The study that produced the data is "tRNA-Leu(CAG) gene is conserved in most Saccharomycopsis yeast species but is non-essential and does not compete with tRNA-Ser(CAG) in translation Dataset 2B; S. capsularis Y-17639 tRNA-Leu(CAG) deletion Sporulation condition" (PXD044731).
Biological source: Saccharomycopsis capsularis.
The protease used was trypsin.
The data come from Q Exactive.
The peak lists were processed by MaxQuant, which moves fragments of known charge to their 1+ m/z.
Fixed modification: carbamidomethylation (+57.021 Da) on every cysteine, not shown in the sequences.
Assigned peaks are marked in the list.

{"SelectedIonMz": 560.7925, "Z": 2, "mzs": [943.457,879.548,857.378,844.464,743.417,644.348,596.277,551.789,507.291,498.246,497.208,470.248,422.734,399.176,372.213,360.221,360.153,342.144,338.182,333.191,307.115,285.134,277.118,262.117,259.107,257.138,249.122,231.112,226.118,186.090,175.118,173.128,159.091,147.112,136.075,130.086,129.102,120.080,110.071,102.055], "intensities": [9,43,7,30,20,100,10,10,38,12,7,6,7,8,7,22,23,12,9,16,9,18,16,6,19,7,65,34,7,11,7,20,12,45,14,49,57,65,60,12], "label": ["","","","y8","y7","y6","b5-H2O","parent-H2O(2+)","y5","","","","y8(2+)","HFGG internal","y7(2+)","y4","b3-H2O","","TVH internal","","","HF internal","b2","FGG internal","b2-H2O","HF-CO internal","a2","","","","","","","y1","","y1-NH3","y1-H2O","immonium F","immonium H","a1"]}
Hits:
#1 EFTVHFGGVK, probability 99%
PTMs: none | Monoisotopic mass: 1119.5713 Da | Precursor error: -0.8 ppm | Explained intensity: 76% | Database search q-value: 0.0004 | Protein match: Fatty acid synthase subunit beta (DASC09_062620, A0AAV5QXV4) | Position in protein: 1734-1743 | Observed mass: 1119.570 Da